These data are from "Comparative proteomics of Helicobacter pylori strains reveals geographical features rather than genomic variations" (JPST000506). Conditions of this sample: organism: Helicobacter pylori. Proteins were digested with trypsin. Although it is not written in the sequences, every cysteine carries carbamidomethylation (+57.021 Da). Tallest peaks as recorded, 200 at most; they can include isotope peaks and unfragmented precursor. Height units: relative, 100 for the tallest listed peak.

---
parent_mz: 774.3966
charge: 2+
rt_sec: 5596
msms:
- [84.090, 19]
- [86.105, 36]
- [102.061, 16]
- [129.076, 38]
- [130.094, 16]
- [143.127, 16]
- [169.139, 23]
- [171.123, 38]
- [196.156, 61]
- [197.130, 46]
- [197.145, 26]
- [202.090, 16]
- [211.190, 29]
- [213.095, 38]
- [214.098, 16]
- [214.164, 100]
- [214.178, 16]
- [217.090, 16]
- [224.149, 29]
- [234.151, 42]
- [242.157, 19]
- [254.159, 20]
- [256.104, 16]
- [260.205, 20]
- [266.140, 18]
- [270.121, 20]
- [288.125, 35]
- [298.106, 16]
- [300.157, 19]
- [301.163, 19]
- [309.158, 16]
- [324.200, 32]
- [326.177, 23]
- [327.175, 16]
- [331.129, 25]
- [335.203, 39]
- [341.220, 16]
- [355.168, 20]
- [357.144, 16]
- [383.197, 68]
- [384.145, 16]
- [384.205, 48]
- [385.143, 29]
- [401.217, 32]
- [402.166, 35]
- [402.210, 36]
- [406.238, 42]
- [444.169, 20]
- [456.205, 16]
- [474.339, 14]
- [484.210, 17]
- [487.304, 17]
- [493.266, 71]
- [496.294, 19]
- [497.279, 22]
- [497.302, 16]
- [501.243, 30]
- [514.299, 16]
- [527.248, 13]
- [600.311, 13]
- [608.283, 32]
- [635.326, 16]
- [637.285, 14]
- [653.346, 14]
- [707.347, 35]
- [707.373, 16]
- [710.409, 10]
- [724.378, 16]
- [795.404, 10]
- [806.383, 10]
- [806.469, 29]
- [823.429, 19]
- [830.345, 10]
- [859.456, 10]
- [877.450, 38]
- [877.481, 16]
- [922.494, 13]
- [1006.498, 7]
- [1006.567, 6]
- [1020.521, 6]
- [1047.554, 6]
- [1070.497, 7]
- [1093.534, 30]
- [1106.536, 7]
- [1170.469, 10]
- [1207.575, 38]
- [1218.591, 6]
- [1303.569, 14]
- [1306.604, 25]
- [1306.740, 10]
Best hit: QIVNSEAVVDSATSK
Probability: 99%
Also possible: nothing close
Mods: none; Elemental formula: C64H110N18O26; Calculated mass: 1546.7839 Da; Mass error: -3.4 ppm; Matched intensity: 17%; Cleavages seen: 8 of 14; Measured neutral mass: 1546.779 Da; Order taken from the database: Q1-V3, A7-V8, A12-K15
Fragment assignments: 341.220 b3+, 406.238 y4+, 493.266 y5+, 608.283 y6+, 707.347 y7+, 823.429 b8-H2O+, 859.456 y9-H2O+, 877.450 y9+, 922.494 b9-H2O+, 1006.498 y10+, 1093.534 y11+, 1207.575 y12+